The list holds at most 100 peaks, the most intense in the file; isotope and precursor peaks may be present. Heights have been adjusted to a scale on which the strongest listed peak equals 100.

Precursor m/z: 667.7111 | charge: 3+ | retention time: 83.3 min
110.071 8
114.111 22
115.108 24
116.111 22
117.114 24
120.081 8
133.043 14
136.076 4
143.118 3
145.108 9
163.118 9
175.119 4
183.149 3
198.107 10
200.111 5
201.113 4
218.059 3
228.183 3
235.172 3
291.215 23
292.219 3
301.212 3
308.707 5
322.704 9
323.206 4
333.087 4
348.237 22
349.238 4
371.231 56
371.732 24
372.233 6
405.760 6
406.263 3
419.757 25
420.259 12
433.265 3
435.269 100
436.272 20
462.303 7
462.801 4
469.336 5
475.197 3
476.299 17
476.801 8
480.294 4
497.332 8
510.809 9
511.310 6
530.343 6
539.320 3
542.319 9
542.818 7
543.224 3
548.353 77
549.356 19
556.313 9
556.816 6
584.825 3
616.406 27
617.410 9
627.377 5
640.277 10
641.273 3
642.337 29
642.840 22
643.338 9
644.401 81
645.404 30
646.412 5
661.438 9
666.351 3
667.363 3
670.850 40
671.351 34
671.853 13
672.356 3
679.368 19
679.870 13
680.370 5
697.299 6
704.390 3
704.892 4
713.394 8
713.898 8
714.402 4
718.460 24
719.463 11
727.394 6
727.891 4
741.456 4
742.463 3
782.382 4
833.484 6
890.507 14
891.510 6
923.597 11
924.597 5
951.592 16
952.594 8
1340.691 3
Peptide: (+144.10)-RPVFPPLC(+57.02)GDGLLSGK(+144.10)
Probability: 0.99
Mods: an iTRAQ 4-plex tag on the N-terminus, carbamidomethylation on C8 and an iTRAQ 4-plex tag on K16; Formula: C85[13C]6H149N23[15N]2O23S; Theoretical neutral mass: 2000.1121 Da; Precursor error: -0.3 ppm; Protein match: RNA-binding protein PNO1 (PNO1, Q9NRX1); Position in protein: 57-72; Organism: Homo sapiens; Observed mass: 2000.111 Da
Assignments: 114.111 -> reporter, 115.108 -> reporter, 116.111 -> reporter, 117.114 -> reporter, 120.081 -> Imm-F, 133.043 -> Imm-C(cam), 145.108 -> whole tag, 218.059 -> C(+57.02)G internal, 291.215 -> y1, 292.219 -> y1 isotope, 301.212 -> b1, 322.704 -> b4++, 323.206 -> b4++ isotope, 333.087 -> C(+57.02)GD internal, 348.237 -> y2, 349.238 -> y2 isotope, 371.231 -> b5++, 371.732 -> b5++ isotope, 372.233 -> b5++ 2nd isotope, 419.757 -> b6++, 420.259 -> b6++ isotope, 435.269 -> y3, 436.272 -> y3 isotope, 469.336 -> a3, 476.299 -> b7++, 476.801 -> b7++ isotope, 497.332 -> b3, 530.343 -> y4-H2O, 543.224 -> PLC(+57.02)GD internal, 548.353 -> y4, 549.356 -> y4 isotope, 556.313 -> b8++, 556.816 -> b8++ isotope, 584.825 -> b9++, 616.406 -> a4, 617.410 -> a4 isotope, 627.377 -> b4-NH3, 640.277 -> PPLC(+57.02)GD internal, 641.273 -> PPLC(+57.02)GD internal isotope, 642.337 -> b10++, 642.840 -> b10++ isotope, 643.338 -> b10++ 2nd isotope, 644.401 -> b4, 645.404 -> b4 isotope, 646.412 -> b4 2nd isotope, 661.438 -> y5, 670.850 -> b11++, 671.351 -> b11++ isotope, 671.853 -> b11++ 2nd isotope, 672.356 -> b11++ 3rd isotope, 679.368 -> y12++, 679.870 -> y12++ isotope, 680.370 -> y12++ 2nd isotope, 718.460 -> y6, 719.463 -> y6 isotope, 727.394 -> b12++, 727.891 -> b12++ isotope, 741.456 -> b5, 742.463 -> b5 isotope, 833.484 -> y7, 890.507 -> y8, 891.510 -> y8 isotope, 923.597 -> a7, 924.597 -> a7 isotope, 951.592 -> b7, 952.594 -> b7 isotope, 1340.691 -> b11

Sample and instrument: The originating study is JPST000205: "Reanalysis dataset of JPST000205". The sample was prepared from Homo sapiens. Conditions of this sample: strain: HCT116; material: cells; health: colorectal cancer; itraq mix: metastatic clone (116, 117) vs non-metastatic parent clone (114, 115). The protease used was trypsin. Analysis was carried out on LTQ Orbitrap Velos.